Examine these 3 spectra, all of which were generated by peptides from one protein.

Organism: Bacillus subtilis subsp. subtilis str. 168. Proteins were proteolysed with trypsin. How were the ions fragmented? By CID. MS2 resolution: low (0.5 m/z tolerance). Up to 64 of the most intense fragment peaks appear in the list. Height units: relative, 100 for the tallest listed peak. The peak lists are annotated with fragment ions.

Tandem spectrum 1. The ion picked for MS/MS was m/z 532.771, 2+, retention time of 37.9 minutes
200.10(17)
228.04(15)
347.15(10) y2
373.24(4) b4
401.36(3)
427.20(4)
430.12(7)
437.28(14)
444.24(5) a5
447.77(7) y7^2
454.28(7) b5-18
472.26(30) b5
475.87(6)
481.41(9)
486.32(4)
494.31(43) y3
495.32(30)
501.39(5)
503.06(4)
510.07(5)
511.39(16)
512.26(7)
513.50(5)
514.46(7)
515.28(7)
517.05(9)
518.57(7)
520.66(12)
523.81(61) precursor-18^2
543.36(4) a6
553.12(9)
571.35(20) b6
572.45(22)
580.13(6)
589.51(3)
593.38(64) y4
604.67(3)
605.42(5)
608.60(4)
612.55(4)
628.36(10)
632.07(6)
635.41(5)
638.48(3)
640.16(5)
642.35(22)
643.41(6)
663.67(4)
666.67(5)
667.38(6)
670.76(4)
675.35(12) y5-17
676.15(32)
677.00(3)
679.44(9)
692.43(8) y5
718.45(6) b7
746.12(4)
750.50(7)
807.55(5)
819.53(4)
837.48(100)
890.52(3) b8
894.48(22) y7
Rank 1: GISDVVFD[Carbamidomethyl]R - 90%

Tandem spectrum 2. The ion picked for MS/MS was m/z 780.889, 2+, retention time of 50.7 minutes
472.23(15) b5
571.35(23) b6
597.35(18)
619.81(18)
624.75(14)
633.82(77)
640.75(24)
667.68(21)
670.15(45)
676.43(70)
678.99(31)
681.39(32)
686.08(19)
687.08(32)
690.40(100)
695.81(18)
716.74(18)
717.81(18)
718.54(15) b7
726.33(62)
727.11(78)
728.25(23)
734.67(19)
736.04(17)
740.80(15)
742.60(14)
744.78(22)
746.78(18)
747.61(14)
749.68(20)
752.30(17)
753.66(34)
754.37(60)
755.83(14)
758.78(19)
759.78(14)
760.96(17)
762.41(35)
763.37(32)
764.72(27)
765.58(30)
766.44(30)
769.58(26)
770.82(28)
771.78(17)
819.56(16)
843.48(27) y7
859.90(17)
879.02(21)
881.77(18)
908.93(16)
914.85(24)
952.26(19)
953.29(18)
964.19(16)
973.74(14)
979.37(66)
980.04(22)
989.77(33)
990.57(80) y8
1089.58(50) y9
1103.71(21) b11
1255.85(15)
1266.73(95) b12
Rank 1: GISDVVFDRGGYLY - 99%

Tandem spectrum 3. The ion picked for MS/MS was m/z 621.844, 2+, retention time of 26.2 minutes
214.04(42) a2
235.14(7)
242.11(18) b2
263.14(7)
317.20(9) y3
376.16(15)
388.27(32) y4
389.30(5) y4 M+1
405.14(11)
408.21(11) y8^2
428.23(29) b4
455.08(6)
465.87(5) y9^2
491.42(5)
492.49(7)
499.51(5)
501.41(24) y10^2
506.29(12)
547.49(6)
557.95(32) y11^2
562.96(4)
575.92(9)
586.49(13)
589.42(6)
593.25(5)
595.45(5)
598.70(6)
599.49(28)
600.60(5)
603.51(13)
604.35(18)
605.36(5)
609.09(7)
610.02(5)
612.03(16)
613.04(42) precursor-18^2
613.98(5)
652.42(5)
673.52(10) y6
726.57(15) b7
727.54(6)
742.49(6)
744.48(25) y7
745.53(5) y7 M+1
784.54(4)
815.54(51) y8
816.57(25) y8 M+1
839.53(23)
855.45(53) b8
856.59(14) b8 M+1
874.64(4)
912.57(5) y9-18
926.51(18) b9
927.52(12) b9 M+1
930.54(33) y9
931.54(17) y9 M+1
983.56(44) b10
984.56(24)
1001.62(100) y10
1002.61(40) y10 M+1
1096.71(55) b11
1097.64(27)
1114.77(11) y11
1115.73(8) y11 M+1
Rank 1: [Carbamidomethyl]-ALADAAREAGLK - 85%

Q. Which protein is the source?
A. Large ribosomal subunit protein uL18 (rplR, P46899).

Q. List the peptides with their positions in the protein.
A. GISDVVFDR (89-97), GISDVVFDRGGYLY (89-102), ALADAAREAGLK (108-119).

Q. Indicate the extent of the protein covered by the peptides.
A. 26 out of 120 residues (22%).